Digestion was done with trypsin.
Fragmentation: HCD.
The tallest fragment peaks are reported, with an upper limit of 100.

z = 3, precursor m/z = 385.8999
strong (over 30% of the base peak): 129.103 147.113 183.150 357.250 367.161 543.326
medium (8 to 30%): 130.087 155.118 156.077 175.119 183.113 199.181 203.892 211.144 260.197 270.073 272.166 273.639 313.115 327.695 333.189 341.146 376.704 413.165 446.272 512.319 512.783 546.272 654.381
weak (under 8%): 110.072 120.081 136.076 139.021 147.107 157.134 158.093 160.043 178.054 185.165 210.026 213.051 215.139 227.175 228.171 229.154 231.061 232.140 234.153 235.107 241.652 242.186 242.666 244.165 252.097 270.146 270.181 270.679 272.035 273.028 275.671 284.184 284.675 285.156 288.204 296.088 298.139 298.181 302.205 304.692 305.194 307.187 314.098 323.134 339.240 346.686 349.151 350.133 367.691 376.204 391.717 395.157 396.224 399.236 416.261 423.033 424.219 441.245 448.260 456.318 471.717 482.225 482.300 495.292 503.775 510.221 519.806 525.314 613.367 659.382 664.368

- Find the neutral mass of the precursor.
  Neutral mass = 3 × (m/z − 1.00728) = 1154.678 Da.

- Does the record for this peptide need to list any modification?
  No, none to report.

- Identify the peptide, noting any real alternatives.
  VKGNLTPLTGR - 99%

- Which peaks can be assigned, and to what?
  175.12 -> y1, 232.14 -> y2, 333.19 -> y3, 446.27 -> y4, 543.33 -> y5, 272.17 -> y5^2+, 228.17 -> b2, 399.24 -> b4, 512.32 -> b5, 613.37 -> b6, 307.19 -> b6^2+, 158.09 -> y1-17, 525.31 -> y5-18, 519.81 -> y10-18^2+, 211.14 -> b2-17, 495.29 -> b5-17, 298.18 -> b6-18^2+, 285.16 -> internal GNL

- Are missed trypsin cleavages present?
  1 in total, after K2.

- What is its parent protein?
  Surfeit locus protein 6 (SURF6, O75683), residues 224 to 234.